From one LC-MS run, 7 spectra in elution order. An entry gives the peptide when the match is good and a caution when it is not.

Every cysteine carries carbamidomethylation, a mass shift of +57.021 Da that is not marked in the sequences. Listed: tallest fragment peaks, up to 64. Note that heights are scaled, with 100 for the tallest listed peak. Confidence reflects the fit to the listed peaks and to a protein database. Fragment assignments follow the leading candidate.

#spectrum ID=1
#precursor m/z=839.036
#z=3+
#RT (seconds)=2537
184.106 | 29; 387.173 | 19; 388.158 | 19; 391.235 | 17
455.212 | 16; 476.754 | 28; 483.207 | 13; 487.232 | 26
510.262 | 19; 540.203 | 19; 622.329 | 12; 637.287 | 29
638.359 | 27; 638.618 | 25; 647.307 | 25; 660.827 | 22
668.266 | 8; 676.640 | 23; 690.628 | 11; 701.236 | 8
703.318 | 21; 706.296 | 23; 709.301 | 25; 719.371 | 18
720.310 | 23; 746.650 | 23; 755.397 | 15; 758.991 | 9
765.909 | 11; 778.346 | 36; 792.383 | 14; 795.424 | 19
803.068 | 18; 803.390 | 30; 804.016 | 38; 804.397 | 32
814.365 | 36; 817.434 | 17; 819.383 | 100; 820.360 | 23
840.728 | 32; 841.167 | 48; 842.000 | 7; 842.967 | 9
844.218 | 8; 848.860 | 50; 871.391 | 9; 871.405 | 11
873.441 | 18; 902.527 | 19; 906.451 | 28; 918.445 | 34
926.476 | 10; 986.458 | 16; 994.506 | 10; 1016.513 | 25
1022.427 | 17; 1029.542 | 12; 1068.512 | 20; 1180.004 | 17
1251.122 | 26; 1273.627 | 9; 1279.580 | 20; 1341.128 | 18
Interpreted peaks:
391.24  y(3) +LMK
871.41  y(7)
848.86  y(17)^2
1180.00  y(23)^2
819.38  b(7)
487.23  b(9)^2 +PG
Possible identities: {"RQENPGHPGGAGGGEQDFMSDLMK": "60%", "something unlisted": "40%"}

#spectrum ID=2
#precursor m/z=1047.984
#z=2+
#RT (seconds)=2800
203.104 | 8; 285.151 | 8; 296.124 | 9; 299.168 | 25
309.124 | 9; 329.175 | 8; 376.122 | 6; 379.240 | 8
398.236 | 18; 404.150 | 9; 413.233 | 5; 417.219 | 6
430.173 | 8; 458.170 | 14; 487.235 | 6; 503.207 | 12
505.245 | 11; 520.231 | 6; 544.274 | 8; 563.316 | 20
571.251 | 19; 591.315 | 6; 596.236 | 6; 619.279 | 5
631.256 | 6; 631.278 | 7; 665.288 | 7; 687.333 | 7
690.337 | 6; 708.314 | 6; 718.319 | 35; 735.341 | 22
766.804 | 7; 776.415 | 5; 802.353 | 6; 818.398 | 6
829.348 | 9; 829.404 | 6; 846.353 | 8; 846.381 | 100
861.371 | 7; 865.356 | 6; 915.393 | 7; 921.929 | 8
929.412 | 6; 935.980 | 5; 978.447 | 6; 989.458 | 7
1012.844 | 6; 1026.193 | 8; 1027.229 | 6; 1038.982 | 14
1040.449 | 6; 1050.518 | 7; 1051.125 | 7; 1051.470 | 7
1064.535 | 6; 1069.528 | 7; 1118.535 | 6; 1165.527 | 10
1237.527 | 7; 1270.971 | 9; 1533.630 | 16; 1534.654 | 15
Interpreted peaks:
776.42  y(7)
1165.53  y(10) +EME
203.10  b(2) +TT
503.21  b(5) +DGQ
631.28  b(6) +Q
1038.98  precursor-H2O^2
Possible identities: {"TTDGQQIWEMEATVDKDK": "90%"}
Elemental formula: C88H139N23O34S
Cleavages seen: 5 of 17
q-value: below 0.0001
Source protein: Nuclear factor of activated T-cells, cytoplasmic 2 (NFATC2, Q13469)
Protein positions: 615-632

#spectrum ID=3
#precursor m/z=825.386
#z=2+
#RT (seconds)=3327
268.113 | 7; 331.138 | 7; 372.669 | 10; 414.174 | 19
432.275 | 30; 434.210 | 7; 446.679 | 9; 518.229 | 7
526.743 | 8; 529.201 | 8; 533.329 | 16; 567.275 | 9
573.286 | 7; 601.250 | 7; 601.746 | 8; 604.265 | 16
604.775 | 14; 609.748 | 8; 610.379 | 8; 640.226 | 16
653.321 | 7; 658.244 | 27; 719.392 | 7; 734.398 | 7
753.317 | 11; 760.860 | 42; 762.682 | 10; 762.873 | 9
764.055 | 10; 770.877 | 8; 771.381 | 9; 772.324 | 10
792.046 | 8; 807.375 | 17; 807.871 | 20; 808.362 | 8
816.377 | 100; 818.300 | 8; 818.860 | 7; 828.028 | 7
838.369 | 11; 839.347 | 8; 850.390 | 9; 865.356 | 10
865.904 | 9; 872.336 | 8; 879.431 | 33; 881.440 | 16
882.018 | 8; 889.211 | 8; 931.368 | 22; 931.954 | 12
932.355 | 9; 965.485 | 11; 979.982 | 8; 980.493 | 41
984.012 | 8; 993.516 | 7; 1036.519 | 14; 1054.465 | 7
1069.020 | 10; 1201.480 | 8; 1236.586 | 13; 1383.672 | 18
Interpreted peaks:
432.28  y(4)
533.33  y(5) +T
879.43  y(7) +CW
1236.59  y(10) +DEL
1383.67  y(11) +F
760.86  y(12)^2 +H
414.17  b(3) +EHF
529.20  b(4) +D
658.24  b(5) +E
931.37  b(7) +LC
609.75  b(9)^2 +WT
640.23  b(5)-H2O
753.32  b(6)-H2O
816.38  precursor-H2O^2
Possible identities: {"EHFDELCWTLTAK": "99%"}
Elemental formula: C74H108N18O23S
Cleavages seen: 9 of 12
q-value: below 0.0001
Source protein: Differentially expressed in FDCP 6 homolog (DEF6, Q9H4E7)
Protein positions: 88-100

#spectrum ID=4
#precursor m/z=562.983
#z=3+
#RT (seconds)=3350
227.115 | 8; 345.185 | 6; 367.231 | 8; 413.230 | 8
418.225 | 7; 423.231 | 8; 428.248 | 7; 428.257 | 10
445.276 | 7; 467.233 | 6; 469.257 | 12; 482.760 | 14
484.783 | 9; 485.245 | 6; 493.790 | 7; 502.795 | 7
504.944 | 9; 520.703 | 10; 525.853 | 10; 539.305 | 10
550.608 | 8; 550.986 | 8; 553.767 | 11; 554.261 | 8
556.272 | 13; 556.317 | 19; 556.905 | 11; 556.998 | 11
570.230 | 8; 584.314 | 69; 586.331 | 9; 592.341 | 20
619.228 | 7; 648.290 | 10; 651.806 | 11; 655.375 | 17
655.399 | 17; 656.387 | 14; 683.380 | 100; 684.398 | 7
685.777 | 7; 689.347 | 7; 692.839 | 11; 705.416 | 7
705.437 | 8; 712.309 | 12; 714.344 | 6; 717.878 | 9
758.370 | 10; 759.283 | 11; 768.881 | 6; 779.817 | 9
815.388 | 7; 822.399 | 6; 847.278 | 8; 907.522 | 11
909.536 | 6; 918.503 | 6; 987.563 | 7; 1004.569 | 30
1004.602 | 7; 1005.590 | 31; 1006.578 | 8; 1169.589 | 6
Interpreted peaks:
445.28  y(4)
592.34  y(5) +F
907.52  y(8) +TTL
1004.57  y(9) +P
502.80  y(9)^2
485.25  b(5)
584.31  b(6) +V
683.38  b(7) +V
428.25  y(4)-NH3
493.79  y(9)-H2O^2
227.12  b(2)-NH3
467.23  b(5)-H2O
482.76  b(10)-H2O^2
539.31  b(11)-H2O^2
556.32  a(6)
Possible identities: {"SRPGSVVPTTLFQGIK": "90%"}
Elemental formula: C76H127N21O22
Cleavages seen: 6 of 15
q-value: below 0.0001
Source protein: Ubiquitin carboxyl-terminal hydrolase 33 (USP33, Q8TEY7)
Protein positions: 243-258

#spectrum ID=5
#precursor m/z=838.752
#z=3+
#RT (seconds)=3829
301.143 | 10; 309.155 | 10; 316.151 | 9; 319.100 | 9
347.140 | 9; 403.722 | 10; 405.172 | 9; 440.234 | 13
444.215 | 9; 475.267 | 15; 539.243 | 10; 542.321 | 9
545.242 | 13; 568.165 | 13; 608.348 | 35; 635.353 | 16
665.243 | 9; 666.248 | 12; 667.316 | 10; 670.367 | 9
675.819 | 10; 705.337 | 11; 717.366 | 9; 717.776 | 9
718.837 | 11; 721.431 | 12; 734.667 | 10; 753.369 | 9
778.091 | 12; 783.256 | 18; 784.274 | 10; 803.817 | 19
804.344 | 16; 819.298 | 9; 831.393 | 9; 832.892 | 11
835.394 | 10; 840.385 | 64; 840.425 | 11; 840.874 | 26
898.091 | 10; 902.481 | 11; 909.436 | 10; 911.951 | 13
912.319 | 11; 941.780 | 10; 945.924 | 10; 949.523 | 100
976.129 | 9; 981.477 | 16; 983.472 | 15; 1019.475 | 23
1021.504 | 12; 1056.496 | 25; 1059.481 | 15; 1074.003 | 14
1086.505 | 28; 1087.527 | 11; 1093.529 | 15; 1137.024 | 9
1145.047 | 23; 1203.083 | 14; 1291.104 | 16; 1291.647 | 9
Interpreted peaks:
608.35  y(5)
721.43  y(6) +L
949.52  y(8) +PM
475.27  y(8)^2
542.32  b(5)
670.37  b(6) +Q
Possible identities: {"IISDLQQSCEYDIPMLPHVQK": "90%"}
Elemental formula: C110H176N28O35S2
Cleavages seen: 5 of 20
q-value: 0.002
Source protein: Ras-specific guanine nucleotide-releasing factor RalGPS2 (RALGPS2, Q86X27)
Protein positions: 238-258

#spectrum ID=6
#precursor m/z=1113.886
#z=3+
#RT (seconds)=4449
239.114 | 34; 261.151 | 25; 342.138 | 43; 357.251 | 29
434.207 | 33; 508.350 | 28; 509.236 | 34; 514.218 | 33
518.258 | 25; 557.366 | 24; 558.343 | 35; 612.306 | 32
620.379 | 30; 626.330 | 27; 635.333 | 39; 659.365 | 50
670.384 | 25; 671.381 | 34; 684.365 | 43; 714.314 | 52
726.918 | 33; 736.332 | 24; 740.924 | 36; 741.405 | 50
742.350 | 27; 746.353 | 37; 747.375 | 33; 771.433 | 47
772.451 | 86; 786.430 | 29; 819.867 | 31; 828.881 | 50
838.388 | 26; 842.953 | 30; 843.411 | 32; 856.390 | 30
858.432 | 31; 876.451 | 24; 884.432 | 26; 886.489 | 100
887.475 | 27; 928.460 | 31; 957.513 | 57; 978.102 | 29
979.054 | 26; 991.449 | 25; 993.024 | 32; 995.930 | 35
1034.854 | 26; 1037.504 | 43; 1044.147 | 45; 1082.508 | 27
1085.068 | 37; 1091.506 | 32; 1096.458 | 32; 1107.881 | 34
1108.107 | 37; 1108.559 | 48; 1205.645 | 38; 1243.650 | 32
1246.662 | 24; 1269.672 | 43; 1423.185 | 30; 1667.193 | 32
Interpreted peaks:
261.15  y(2) +NK
626.33  y(5) +EHV
1082.51  y(9)
714.31  y(12)^2 +ANC
239.11  b(2) +TH
659.37  b(6)
772.45  b(7) +L
886.49  b(8) +N
684.37  b(13)^2
740.92  b(14)^2 +L
842.95  b(16)^2 +GF
819.87  y(14)-NH3^2
1107.88  precursor-H2O^3
Possible identities: {"THLGHLLNPGDLVLGFDLANCNLNDEHVNK": "90%"}
Elemental formula: C145H227N43O46S
Cleavages seen: 11 of 29
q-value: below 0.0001
Source protein: 60S ribosomal export protein NMD3 (NMD3, Q96D46)
Protein positions: 363-392

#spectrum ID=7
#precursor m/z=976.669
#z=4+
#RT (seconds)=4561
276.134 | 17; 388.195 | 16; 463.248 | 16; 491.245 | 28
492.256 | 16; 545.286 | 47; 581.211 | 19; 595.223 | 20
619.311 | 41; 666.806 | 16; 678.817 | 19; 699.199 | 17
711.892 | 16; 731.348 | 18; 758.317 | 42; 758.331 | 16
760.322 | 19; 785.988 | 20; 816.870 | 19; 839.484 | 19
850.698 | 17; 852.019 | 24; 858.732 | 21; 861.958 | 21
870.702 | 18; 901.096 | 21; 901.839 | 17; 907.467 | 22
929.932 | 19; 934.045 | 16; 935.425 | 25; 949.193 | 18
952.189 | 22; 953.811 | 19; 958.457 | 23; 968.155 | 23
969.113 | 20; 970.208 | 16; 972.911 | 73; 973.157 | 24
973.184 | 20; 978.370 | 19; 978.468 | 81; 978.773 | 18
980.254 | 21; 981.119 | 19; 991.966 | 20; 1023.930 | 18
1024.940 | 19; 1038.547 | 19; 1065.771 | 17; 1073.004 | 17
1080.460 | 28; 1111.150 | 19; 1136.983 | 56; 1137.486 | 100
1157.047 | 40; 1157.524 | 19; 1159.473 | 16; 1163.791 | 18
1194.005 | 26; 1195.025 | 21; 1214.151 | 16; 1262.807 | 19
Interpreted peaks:
545.29  y(4)
958.46  y(8)
1023.93  y(16)^2
1136.98  y(18)^2 +PE
758.33  y(18)^3
1194.01  y(19)^2 +N
850.70  y(20)^3 +Y
1137.49  y(18)^2 M+1
Possible identities: {"TPSICPLFCDYYNPEGQCEWHYQPCGVPCLR": "60%", "something unlisted": "40%"}

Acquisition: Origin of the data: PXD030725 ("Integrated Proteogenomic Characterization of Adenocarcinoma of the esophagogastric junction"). The origin of the sample is Homo sapiens. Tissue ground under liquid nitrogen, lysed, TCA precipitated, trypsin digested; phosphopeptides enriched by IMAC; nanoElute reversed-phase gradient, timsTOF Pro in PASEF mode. Experimental condition: material: esophagogastric junction tissue. Protease: trypsin.